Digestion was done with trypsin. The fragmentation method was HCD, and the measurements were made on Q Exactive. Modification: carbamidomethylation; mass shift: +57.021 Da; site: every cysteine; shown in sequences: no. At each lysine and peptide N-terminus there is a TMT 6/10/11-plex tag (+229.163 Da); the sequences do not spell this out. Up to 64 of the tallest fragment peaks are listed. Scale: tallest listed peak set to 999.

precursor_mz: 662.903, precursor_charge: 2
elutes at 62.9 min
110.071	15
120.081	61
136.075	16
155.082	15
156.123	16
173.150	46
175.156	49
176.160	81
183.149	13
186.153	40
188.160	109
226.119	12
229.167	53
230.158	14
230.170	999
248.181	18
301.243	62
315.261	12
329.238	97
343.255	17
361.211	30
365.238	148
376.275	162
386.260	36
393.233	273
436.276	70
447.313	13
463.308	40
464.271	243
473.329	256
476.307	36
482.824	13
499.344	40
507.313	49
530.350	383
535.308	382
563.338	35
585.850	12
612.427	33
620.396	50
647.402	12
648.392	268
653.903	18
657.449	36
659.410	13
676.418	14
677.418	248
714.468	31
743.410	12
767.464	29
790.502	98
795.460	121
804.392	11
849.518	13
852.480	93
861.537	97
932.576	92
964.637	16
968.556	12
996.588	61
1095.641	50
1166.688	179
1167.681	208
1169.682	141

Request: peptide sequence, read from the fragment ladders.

The neutral mass of the precursor (m/z 662.903, 2+) is 1323.791 Da.

y ladder from the C-terminus, baseline water + proton = 19.018:
y1 376.275: +357.257 = K(+229.16)
y2 473.329: +97.054 = P
y3 530.350: +57.021 = G
y4 677.418: +147.068 = F
y5 790.502: +113.084 = L/I
y6 861.537: +71.035 = A
y7 932.576: +71.039 = A
The last y ion falls 392.22 short of MH+, which corresponds to Y with the terminal +229.16

b series | from N-terminus | start H+ (1.007):
b1 393.233: +392.226 = Y with the terminal +229.16
b2 464.271: +71.038 = A
b3 535.308: +71.037 = A
b4 648.392: +113.084 = L/I
b5 795.460: +147.068 = F
b6 852.480: +57.020 = G
Interval from the last b ion to the full peptide (MH+ less H2O): 454.31 = a gap that may be K(+229.16) + P (this step gives no order)

Peptide matched to the spectrum: YAALFGPK, computed mass 1323.796 Da. The ladders do not distinguish L from I.

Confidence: 99%
Annotation:
120.081  imm(F)
136.075  imm(Y)
155.082  internal GP
230.170  tag ion
365.238  a1
376.275  y1
393.233  b1
436.276  a2
464.271  b2
473.329  y2
507.313  a3
530.350  y3
535.308  b3
620.396  a4
648.392  b4
653.903  precursor-H2O 2+
659.410  y4-H2O
677.418  y4
767.464  a5
790.502  y5
795.460  b5
852.480  b6
861.537  y6
932.576  y7